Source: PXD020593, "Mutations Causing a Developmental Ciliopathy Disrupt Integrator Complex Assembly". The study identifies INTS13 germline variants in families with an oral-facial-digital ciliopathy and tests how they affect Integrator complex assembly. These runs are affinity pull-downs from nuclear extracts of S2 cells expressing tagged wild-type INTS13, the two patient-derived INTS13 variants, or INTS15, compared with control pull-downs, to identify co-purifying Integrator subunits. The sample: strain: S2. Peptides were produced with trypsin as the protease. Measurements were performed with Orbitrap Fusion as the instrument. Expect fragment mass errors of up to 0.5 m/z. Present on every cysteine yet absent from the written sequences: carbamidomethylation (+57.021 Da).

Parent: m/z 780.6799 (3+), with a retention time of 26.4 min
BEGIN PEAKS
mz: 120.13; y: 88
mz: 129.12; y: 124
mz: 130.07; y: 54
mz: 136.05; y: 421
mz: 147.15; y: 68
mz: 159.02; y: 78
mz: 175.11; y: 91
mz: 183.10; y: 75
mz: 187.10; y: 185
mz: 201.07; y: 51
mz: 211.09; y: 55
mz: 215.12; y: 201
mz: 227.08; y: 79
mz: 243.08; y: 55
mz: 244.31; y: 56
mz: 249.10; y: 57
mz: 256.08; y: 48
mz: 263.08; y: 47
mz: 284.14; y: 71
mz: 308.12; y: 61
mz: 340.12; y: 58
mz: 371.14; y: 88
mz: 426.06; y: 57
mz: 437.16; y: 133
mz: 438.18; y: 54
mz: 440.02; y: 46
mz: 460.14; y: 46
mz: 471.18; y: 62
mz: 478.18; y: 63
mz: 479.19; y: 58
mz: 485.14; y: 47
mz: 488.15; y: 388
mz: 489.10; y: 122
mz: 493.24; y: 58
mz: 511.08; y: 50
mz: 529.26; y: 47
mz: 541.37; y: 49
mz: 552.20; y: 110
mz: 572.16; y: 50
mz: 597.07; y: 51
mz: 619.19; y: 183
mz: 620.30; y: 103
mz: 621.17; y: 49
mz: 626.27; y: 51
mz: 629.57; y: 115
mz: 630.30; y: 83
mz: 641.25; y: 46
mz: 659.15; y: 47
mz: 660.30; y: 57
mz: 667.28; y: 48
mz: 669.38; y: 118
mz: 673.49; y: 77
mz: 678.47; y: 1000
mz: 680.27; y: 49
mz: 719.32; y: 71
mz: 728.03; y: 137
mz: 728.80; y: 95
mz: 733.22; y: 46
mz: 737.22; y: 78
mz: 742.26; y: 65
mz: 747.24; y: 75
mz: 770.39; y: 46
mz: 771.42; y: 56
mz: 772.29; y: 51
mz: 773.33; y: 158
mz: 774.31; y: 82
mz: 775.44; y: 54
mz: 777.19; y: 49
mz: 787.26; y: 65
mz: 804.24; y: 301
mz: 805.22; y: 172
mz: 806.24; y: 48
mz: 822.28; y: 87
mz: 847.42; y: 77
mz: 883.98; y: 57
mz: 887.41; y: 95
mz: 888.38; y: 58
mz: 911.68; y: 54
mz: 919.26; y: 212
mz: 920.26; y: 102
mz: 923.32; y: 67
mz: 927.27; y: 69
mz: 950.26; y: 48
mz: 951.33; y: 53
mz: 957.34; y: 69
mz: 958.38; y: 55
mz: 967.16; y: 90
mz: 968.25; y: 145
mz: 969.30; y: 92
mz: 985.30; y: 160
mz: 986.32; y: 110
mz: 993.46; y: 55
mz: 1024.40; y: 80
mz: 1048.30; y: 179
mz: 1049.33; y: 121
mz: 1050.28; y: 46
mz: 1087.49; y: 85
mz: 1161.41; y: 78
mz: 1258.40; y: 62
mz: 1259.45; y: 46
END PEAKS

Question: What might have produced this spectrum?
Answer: SPWSNSYYPPLEDGQMPSER [confident, 99%]

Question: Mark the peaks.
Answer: imm Y (136.05); imm W (159.02); y1 (175.11); b3 (371.14); y8++ (460.14); y4 (488.15); y4 isotope (489.10); b5 (572.16); y5 (619.19); y11++ (629.57); b6 (659.15); y12-H2O++ (669.38); y12++ (678.47); y6 (747.24); y7-NH3 (787.26); y7 (804.24); b7 (822.28); y8 (919.26); y8 isotope (920.26); b8-NH3 (968.25); b8-NH3 isotope (969.30); b8 or y17++ (985.30); y9 (1048.30); y9 isotope (1049.33); y11 (1258.40); y11 isotope (1259.45)